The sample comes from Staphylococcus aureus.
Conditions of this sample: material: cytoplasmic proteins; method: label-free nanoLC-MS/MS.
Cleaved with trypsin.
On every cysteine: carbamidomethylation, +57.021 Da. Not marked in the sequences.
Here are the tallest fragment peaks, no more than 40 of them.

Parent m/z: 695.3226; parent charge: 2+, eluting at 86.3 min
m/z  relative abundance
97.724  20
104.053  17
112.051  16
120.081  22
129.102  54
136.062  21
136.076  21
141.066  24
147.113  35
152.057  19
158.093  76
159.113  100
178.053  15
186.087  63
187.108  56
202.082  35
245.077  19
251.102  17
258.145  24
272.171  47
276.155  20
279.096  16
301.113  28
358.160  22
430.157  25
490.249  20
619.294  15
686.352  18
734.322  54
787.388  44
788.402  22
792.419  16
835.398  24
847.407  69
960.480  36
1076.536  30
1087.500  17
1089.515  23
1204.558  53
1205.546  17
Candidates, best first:
#1 NADELLDEDVEK | 99%
Modified residues: none | Formula: C57H92N14O26 | Precursor mass error: -0.1 ppm | Matched intensity: 48% | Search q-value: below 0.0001 | Taxon: Staphylococcus aureus | Residues whose order the peaks leave open: N1-A2, D9-V10
Peak annotations: 147.11 (y1+), 276.16 (y2+), 490.25 (y4+), 619.29 (y5+), 734.32 (y6+), 847.41 (y7+), 960.48 (y8+), 1204.56 (y10+), 186.09 (b2+), 301.11 (b3+), 430.16 (b4+), 129.10 (y1-H2O+), 258.15 (y2-H2O+), 158.09 (a2+), 245.08 (int DE), 358.16 (int DEL)